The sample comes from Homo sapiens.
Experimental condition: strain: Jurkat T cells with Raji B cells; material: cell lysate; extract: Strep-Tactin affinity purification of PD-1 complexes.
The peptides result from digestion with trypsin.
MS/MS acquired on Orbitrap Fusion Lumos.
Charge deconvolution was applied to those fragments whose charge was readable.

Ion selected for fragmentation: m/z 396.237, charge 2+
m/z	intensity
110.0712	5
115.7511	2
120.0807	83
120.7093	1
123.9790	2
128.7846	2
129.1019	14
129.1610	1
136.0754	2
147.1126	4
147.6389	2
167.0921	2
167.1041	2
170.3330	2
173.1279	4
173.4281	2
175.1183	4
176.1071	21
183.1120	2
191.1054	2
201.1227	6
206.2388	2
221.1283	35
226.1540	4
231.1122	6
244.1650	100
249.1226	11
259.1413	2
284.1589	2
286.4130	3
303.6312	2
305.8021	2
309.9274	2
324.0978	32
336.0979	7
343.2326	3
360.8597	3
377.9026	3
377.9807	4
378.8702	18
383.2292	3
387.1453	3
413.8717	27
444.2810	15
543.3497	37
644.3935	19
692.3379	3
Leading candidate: FTVTVPK
Chance of being right: 0.99
Modifications: none | Formula: C38H62N8O10 | Calculated mass: 790.4589 Da | Explained intensity: 67% | Bond coverage: 6 of 6 | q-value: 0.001 | Precursor neutral mass: 790.459 Da | Specificity: one end was not made by the enzyme | Residues the ladder does not order: none
Matched peaks: 120.0807 immonium F, 129.1019 y1-H2O, 147.1126 y1, 173.1279 int TV-CO, 183.1120 int TV-H2O, 201.1227 int TV, 221.1283 a2, 226.1540 y2-H2O, 231.1122 b2-H2O, 244.1650 y2, 249.1226 b2, 343.2326 y3, 444.2810 y4, 543.3497 y5, 644.3935 y6